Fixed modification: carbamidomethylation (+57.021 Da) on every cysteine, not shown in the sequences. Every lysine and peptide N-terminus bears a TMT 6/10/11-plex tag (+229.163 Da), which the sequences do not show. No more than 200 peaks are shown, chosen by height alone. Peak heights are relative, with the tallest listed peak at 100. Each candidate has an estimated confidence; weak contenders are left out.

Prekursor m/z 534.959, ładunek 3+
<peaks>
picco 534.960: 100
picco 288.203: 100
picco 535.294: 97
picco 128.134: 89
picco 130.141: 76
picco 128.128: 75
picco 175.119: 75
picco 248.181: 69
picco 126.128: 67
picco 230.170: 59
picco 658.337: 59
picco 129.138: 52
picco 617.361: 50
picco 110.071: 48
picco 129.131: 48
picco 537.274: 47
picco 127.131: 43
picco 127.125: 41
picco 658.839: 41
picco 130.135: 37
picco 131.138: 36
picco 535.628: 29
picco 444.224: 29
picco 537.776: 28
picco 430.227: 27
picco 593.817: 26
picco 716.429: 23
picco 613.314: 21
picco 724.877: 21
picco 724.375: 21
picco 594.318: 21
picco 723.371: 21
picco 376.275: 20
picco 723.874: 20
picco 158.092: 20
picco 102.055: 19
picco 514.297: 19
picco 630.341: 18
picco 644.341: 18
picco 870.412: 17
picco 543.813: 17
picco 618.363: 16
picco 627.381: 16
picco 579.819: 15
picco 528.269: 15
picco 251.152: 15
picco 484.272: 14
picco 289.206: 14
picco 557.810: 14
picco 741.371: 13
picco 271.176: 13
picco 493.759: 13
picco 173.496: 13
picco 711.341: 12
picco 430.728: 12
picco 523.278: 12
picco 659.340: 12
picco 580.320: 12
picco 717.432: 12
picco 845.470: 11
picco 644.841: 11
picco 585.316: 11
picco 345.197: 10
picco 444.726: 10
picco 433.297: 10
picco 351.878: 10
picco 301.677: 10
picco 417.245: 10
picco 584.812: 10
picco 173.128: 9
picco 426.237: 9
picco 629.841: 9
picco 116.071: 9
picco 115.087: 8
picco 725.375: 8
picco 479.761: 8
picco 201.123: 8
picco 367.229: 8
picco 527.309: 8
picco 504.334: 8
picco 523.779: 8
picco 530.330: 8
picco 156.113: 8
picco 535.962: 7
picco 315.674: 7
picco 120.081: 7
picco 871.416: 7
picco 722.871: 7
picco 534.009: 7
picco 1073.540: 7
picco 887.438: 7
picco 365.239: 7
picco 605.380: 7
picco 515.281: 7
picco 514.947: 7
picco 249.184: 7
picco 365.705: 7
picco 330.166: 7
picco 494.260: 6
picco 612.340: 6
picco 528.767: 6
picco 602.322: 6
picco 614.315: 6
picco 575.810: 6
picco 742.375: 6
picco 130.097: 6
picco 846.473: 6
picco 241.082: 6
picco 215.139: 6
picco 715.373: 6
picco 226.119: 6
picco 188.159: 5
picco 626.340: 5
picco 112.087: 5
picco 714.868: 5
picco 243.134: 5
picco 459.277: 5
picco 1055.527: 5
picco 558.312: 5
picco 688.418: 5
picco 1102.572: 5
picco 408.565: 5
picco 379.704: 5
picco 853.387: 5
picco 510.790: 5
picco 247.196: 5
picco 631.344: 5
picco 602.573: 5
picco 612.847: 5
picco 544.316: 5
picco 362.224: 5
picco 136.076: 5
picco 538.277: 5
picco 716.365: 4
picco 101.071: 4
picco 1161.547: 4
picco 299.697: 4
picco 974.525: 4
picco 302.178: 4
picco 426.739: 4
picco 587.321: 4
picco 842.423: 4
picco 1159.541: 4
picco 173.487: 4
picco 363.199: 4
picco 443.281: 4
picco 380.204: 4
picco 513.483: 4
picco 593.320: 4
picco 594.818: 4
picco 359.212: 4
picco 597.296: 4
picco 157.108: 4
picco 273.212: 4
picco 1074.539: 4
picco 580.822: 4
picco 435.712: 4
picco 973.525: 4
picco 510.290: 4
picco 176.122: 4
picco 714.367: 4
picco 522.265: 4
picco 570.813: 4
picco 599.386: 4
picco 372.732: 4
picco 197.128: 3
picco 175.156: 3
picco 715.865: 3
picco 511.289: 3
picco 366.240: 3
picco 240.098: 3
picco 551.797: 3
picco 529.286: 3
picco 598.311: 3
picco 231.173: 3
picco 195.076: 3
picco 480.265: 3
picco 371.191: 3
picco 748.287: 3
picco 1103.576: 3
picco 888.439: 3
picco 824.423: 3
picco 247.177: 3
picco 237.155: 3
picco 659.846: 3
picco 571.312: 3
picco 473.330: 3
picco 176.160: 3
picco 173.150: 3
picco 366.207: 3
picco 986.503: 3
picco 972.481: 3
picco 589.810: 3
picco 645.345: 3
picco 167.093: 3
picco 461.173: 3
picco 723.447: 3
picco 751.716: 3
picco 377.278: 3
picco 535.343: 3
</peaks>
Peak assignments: immonium Q = 101.07, immonium E = 102.06, immonium R-NH3 = 112.09, tag reporter = 126.13, tag reporter = 127.13, tag reporter = 127.13, tag reporter = 128.13, tag reporter = 128.13, tag reporter = 129.13, tag reporter = 129.14, tag reporter = 130.14, tag reporter = 130.14, tag reporter = 131.14, y1-H2O = 157.11, y1-NH3 = 158.09, SL-CO internal = 173.13, y1 = 175.12, y1 M+1 = 176.12, SL internal = 201.12, LE-CO internal = 215.14, tag ion = 230.17, tag ion M+1 = 231.17, LE internal = 243.13, b2++ = 251.15, y2-NH3 = 271.18, y2 = 288.20, y2 M+1 = 289.21, b3++ = 315.67, SLE internal = 330.17, b1 = 345.20, b4-NH3++ = 371.19, b4++ = 379.70, b4++ M+1 = 380.20, y3 = 417.25, b5-NH3++ = 435.71, b5++ = 444.22, b5++ M+1 = 444.73, b2-NH3 = 484.27, b6++ = 493.76, b6++ M+1 = 494.26, b7-H2O++ = 528.27, b7-H2O++ M+1 = 528.77, prec-NH3+++ = 529.29, y4 = 530.33, prec+++ = 534.96, prec+++ M+1 = 535.29, prec+++ M+2 = 535.63, prec+++ M+3 = 535.96, b7++ = 537.27, b7++ M+1 = 537.78, b7++ M+2 = 538.28, b8-H2O++ = 584.81, b8-H2O++ M+1 = 585.32, b8++ = 593.82, b8++ M+1 = 594.32, b8++ M+2 = 594.82, b3-NH3 = 613.31, b3-NH3 M+1 = 614.32, y5 = 617.36, y5 M+1 = 618.36, y10++ = 629.84, b3 = 630.34, b3 M+1 = 631.34, b9++ = 658.34, b9++ M+1 = 658.84, b9++ M+2 = 659.34, b9++ M+3 = 659.85, y6 = 716.43, y6 M+1 = 717.43, b4-NH3 = 741.37, b4-NH3 M+1 = 742.38, y7 = 845.47, y7 M+1 = 846.47, b5-NH3 = 870.41, b5-NH3 M+1 = 871.42, b5 = 887.44, b5 M+1 = 888.44, y8 = 973.53, y8 M+1 = 974.53, b6 = 986.50, b7-H2O = 1055.53, b7 = 1073.54, b7 M+1 = 1074.54, y9 = 1102.57, y9 M+1 = 1103.58
Suggested sequence: DREQEVSLEIR
Estimated probability: 0.99
Modifications: only the fixed ones
Calculated monoisotopic mass: 1601.8576 Da
Bonds covered: 10 of 10
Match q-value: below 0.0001
Taxon: Sus scrofa
Observed mass: 1601.855 Da

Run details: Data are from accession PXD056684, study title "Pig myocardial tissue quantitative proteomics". Sample origin: Sus scrofa domesticus. Sample conditions: strain: Large White; material: myocardial tissue. The protein sample was treated with trypsin for digestion. Spectra from Orbitrap Fusion, fragmentation method HCD.